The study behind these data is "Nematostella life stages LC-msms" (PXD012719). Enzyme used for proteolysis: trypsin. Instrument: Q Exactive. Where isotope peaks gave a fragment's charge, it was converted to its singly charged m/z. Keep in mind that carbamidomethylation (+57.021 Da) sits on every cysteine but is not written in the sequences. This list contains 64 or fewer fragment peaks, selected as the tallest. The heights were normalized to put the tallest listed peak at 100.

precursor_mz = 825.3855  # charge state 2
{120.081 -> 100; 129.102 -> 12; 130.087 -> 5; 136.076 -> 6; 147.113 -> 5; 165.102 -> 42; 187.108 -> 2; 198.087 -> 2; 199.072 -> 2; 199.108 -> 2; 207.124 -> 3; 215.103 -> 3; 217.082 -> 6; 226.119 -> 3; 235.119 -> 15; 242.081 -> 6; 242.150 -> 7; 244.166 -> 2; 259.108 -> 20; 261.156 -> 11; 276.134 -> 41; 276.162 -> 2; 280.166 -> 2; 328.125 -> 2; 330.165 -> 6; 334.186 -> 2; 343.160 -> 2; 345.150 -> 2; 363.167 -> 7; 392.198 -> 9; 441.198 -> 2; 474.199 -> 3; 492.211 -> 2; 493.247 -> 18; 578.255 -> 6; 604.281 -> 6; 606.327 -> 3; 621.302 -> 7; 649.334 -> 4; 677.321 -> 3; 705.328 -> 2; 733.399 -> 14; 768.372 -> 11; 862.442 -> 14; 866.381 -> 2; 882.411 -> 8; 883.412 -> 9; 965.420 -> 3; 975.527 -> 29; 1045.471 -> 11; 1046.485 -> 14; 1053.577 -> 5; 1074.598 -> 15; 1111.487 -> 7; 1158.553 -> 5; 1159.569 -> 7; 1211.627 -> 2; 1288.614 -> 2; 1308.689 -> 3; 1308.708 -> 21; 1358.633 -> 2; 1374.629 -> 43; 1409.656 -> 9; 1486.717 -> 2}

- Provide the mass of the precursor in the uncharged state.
  M = (m/z − 1.00728) × 2 = 1648.756 Da.

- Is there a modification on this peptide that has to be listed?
  No modifications to list.

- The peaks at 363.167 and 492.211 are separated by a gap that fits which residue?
  Spacing 129.044 -> glutamate (E), residue mass 129.043.

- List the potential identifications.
  1) FQSELYNFQTMNK [almost certain, 99%]

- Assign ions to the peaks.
  - imm F, 120.081
- y11, 1374.629
- b2, 276.134
- b2-NH3, 259.108
- y4, 493.247
- y1-H2O, 129.102
- y2, 261.156
- y8, 1045.471
- b6, 768.372
- y3, 392.198
- b7, 882.411
- y5, 621.302
- b3, 363.167
- int(SEL), 330.165
- imm Y, 136.076
- y5-NH3, 604.281
- int(SE), 217.082
- y9, 1158.553
- y1, 147.113
- y1-NH3, 130.087
- b4-H2O, 474.199
- b3-H2O, 345.150
- b4, 492.211
- int(SE-H2O), 199.072